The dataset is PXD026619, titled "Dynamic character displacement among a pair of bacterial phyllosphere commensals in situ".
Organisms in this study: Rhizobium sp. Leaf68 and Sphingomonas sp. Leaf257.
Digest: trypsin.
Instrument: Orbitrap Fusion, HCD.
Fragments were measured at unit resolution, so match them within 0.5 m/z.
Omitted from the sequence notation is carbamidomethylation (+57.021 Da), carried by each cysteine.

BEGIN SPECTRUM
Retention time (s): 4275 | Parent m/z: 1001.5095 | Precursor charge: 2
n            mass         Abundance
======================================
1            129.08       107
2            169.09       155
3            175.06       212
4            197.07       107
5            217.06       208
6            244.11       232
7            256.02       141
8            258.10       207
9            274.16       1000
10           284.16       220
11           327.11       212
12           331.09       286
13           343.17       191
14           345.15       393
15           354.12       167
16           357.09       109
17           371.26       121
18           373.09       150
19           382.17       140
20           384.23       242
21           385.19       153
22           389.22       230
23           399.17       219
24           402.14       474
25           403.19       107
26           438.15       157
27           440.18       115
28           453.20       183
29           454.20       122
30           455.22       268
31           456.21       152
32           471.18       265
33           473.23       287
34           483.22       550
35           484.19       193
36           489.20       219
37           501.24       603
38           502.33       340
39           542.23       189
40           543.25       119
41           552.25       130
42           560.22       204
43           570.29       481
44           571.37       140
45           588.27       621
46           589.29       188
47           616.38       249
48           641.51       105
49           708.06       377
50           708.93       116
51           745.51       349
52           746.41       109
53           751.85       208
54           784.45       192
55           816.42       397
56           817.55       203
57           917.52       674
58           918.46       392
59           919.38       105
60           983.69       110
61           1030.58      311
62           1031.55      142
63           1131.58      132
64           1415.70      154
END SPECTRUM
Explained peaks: 175.06 (y1 +R), 274.16 (y2 +V), 389.22 (y3 +D), 502.33 (y4 +L), 616.38 (y5 +N), 745.51 (y6 +E), 816.42 (y7 +A), 917.52 (y8 +T), 1030.58 (y9 +I), 1131.58 (y10 +T), 708.06 (y13^2 +PVS), 129.08 (b2 +GA), 244.11 (b3 +D), 345.15 (b4 +T), 402.14 (b5 +G), 501.24 (b6 +V), 588.27 (b7 +S), 784.45 (b9 +PV), 371.26 (y3-H2O), 327.11 (b4-H2O), 384.23 (b5-H2O), 483.22 (b6-H2O), 570.29 (b7-H2O), 473.23 (a6), 560.22 (a7), 403.19 (b5 13C), 484.19 (b6-H2O 13C), 571.37 (b7-H2O 13C), 589.29 (b7 13C), 746.41 (y6 13C), 817.55 (y7 13C), 918.46 (y8 13C), 1031.55 (y9 13C)
Best candidate: GADTGVSPVSTITAENLDVR
Estimated confidence: 0.99
Precursor mass error: +1.5 ppm; Matched intensity: 67%; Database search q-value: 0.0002; Neutral mass: 2001.004 Da; Order not fixed by the main ion series: G1-A2, P8-V9